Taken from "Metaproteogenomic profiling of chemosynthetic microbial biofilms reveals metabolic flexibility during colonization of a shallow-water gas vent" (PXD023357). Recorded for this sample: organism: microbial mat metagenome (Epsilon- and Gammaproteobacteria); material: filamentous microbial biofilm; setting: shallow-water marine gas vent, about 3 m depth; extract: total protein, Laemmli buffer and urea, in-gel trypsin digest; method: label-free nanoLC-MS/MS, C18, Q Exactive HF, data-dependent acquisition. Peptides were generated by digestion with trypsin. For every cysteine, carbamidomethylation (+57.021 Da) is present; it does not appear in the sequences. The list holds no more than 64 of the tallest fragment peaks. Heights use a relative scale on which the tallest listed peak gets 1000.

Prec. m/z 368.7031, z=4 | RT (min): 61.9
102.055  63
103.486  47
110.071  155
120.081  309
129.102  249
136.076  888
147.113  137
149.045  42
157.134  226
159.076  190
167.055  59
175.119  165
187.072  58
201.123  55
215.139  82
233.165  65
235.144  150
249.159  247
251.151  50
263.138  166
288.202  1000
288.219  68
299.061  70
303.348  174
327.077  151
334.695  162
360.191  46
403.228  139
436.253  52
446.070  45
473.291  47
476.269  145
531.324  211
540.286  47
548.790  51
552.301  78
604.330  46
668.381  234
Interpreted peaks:
y1	175.119
y2	288.202
y3	403.228
y4	531.324
y5	668.381
y5 2+	334.695
y9 2+	548.790
b2	263.138
a2	235.144
int. EG-CO	159.076
int. EG	187.072
int. IH	251.151
imm(E)	102.055
imm(H)	110.071
imm(Y)	136.076
Rank 1: VYLEGEIHKDIR
Match confidence: near certain
Formula: C66H106N18O20 | Calculated mass: 1470.7831 Da | Precursor error: +0.1 ppm | Matched intensity: 60% | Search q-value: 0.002 | Order not shown by the fragments: V1-Y2, E4-I7